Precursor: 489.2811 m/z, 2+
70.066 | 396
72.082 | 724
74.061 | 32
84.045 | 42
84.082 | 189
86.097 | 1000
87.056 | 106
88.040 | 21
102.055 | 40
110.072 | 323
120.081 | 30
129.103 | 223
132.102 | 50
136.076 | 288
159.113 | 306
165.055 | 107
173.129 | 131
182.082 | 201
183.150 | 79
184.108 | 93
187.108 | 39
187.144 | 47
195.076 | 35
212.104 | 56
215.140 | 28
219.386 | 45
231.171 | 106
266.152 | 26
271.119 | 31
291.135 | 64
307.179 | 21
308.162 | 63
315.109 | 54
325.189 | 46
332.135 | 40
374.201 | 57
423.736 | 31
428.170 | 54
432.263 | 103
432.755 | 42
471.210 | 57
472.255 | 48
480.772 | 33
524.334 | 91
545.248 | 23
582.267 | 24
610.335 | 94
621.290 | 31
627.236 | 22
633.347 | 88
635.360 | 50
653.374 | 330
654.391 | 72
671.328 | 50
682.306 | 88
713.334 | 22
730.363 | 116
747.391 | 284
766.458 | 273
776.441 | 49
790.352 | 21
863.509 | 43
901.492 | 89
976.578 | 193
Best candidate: NPLERHVI (high)
Modified residues: none
Precursor error: +2.3 ppm
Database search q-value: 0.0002
Source protein: Protein TASOR (TASOR, Q9UK61)
Location: 1114-1121
Neutral mass: 976.548 Da
Order not fixed by the main ion series: none
Peak identities:
70.066 | 396 <immonium P>
72.082 | 724 <immonium V>
74.061 | 32 <?>
84.045 | 42 <immonium E-H2O>
84.082 | 189 <?>
86.097 | 1000 <immonium L/I>
87.056 | 106 <a1>
88.040 | 21 <?>
102.055 | 40 <immonium E>
110.072 | 323 <immonium H>
120.081 | 30 <?>
129.103 | 223 <?>
132.102 | 50 <y1>
136.076 | 288 <?>
159.113 | 306 <?>
165.055 | 107 <?>
173.129 | 131 <?>
182.082 | 201 <?>
183.150 | 79 <?>
184.108 | 93 <a2>
187.108 | 39 <?>
187.144 | 47 <?>
195.076 | 35 <b2-NH3>
212.104 | 56 <b2>
215.140 | 28 <?>
219.386 | 45 <?>
231.171 | 106 <y2>
266.152 | 26 <?>
271.119 | 31 <?>
291.135 | 64 <?>
307.179 | 21 <b3-H2O>
308.162 | 63 <b3-NH3>
315.109 | 54 <?>
325.189 | 46 <b3>
332.135 | 40 <?>
374.201 | 57 <b6^2>
423.736 | 31 <b7^2>
428.170 | 54 <?>
432.263 | 103 <y7^2>
432.755 | 42 <?>
471.210 | 57 <?>
472.255 | 48 <?>
480.772 | 33 <precursor-NH3^2>
524.334 | 91 <y4>
545.248 | 23 <?>
582.267 | 24 <?>
610.335 | 94 <b5>
621.290 | 31 <?>
627.236 | 22 <?>
633.347 | 88 <internal PLERH>
635.360 | 50 <y5-H2O>
653.374 | 330 <y5>
654.391 | 72 <?>
671.328 | 50 <?>
682.306 | 88 <?>
713.334 | 22 <?>
730.363 | 116 <b6-NH3>
747.391 | 284 <b6>
766.458 | 273 <y6>
776.441 | 49 <?>
790.352 | 21 <?>
863.509 | 43 <y7>
901.492 | 89 <?>
976.578 | 193 <?>

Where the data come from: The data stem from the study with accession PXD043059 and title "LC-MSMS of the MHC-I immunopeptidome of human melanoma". Taxon: Homo sapiens. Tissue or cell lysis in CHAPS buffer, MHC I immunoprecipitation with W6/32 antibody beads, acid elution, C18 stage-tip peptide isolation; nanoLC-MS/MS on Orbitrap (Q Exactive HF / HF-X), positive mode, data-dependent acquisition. The sample: extract: MHC class I immunoprecipitated peptides. Note that the peptides were measured with no protease digestion.